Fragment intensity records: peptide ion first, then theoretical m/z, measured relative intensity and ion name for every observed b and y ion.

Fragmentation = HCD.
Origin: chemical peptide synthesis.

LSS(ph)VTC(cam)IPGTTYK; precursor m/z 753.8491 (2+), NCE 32
147.113 9 y1
201.123 7 b2
310.176 5 y2
368.122 4 b3
411.224 5 y3
512.271 3 y4
520.758 1 y9^2+
569.293 5 y5
570.292 1 y10^2+
666.346 100 y6
779.430 13 y7
939.460 13 y8
1040.508 28 y9
1139.577 2 y10
1306.575 2 y11

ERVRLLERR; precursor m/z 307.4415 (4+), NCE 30
166.114 75 y2^2+
175.119 100 y1
229.482 4 y5^3+
230.635 9 y3^2+
271.164 57 b4^2+
281.515 22 y6^3+
286.151 27 b2
287.177 75 y4^2+
314.538 96 y7^3+
327.706 17 b5^2+
343.719 99 y5^2+
351.549 39 b8^3+
448.769 21 b7^2+
460.263 5 y3
541.320 5 b4

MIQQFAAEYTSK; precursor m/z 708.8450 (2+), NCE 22
147.113 10 y1
234.145 14 y2
245.132 43 b2
335.193 19 y3
373.190 57 b3
458.724 5 y8^2+
498.256 24 y4
501.249 24 b4
586.783 100 y10^2+
627.298 33 y5
643.325 19 y11^2+
648.317 38 b5
698.336 57 y6
719.354 19 b6
769.373 81 y7
790.392 10 b7
916.441 71 y8
919.434 5 b8
1044.500 71 y9
1082.498 10 b9
1172.558 62 y10

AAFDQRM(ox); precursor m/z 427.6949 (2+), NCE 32
143.081 33 b2
166.053 5 y1
322.154 7 y2
356.658 14 y5^2+
405.177 3 b4
450.213 90 y3
565.240 100 y4
712.308 53 y5
783.345 6 y6

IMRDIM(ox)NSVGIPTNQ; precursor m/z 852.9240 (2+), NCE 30
147.076 7 y1
261.119 24 y2
362.167 6 y3
459.220 100 y4
489.231 1 b8^2+
516.260 1 b4
567.276 2 b10^2+
572.304 2 y5
629.325 2 y6
776.379 1 b6
890.422 1 b7
977.454 3 b8
1076.504 7 y10
1133.544 9 b10
1246.628 62 b11
1444.729 2 b13